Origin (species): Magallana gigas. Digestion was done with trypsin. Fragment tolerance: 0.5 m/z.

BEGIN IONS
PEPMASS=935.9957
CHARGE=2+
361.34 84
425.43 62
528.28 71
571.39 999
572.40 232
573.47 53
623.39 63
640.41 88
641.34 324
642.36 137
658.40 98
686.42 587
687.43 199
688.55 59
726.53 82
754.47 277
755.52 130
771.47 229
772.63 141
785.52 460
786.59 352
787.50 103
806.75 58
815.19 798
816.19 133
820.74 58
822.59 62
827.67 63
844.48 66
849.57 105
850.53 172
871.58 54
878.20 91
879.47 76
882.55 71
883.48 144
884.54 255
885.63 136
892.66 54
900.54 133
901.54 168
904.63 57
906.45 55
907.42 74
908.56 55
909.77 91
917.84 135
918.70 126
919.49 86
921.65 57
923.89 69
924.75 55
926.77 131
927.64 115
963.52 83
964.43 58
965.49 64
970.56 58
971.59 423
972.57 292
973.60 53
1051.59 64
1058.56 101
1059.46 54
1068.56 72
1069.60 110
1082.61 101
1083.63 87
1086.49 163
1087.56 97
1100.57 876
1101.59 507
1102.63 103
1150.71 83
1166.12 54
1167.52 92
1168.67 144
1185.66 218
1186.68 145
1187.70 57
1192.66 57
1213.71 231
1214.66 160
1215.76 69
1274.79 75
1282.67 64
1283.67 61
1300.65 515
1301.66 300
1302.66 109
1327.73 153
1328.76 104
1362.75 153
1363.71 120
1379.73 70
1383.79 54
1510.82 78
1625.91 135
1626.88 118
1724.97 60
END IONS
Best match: LEGPFNIESVVDPIDVK
Chance of being right: 0.99
PTMs: none; Molecular formula: C85H135N19O28; Calculated mass: 1869.9724 Da; Cleavages seen: 13 of 16; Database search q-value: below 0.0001; Neutral mass: 1869.977 Da; Order taken from the database: G3-F5, P13-I14
Fragment matches: 361.34 = y3 | 571.39 = y5 | 572.40 = y5 M+1 | 640.41 = b6-H2O | 641.34 = b6-NH3 | 642.36 = b6-NH3 M+1 | 658.40 = b6 | 686.42 = y6 | 687.43 = y6 M+1 | 754.47 = b7-NH3 | 755.52 = b7-NH3 M+1 | 771.47 = b7 | 772.63 = b7 M+1 | 785.52 = y7 | 815.19 = y15++ | 879.47 = y16++ | 882.55 = b8-H2O | 883.48 = b8-NH3 | 884.54 = y8 | 885.63 = y8 M+1 | 900.54 = b8 | 970.56 = b9-NH3 | 971.59 = y9 | 972.57 = y9 M+1 | 1058.56 = a10 | 1068.56 = b10-H2O | 1069.60 = b10-NH3 | 1082.61 = y10-H2O | 1086.49 = b10 | 1087.56 = b10 M+1 | 1100.57 = y10 | 1101.59 = y10 M+1 | 1168.67 = b11-NH3 | 1185.66 = b11 | 1186.68 = b11 M+1 | 1213.71 = y11 | 1214.66 = y11 M+1 | 1282.67 = b12-H2O | 1300.65 = b12 | 1301.66 = b12 M+1 | 1327.73 = y12 | 1328.76 = y12 M+1 | 1379.73 = b13-H2O | 1510.82 = b14 | 1625.91 = b15 | 1626.88 = b15 M+1 | 1724.97 = b16